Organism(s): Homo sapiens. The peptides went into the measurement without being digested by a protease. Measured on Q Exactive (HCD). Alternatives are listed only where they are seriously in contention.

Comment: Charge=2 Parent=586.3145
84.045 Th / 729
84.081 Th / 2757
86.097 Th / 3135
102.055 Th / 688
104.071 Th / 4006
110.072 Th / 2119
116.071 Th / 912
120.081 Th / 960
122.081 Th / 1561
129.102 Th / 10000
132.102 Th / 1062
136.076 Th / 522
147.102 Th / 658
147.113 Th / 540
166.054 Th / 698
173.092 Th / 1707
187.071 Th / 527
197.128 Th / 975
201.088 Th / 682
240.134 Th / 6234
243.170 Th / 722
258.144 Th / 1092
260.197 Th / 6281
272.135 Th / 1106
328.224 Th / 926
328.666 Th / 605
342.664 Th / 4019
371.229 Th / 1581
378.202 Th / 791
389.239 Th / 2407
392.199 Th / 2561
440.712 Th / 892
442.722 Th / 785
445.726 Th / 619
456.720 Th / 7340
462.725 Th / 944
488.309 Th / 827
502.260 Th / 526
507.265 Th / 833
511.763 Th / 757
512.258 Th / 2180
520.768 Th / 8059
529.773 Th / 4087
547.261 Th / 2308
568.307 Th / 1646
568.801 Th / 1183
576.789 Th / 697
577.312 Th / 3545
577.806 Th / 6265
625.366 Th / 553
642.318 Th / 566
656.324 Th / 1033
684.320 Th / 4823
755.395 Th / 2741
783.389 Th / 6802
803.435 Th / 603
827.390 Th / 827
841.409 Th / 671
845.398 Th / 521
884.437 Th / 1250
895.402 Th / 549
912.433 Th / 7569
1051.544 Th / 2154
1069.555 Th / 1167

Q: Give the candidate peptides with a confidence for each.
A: RDFQHVEKL
ID confidence: confident

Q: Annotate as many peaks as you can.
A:
132.102  y1
260.197  y2
389.239  y3
488.309  y4
625.366  y5
272.135  b2
547.261  b4
684.320  b5
342.664  b5++
783.389  b6
392.199  b6++
912.433  b7
456.720  b7++
520.768  b8++
243.170  y2-NH3
371.229  y3-H2O
895.402  b7-NH3
511.763  b8-H2O++
512.258  b8-NH3++
656.324  a5
755.395  a6
884.437  a7
577.312  parent-H2O++
577.806  parent-NH3++
240.134  EK-H2O internal
258.144  EK internal
84.045  imm E-H2O
84.081  imm K-NH3
86.097  imm L/I
102.055  imm E
110.072  imm H
120.081  imm F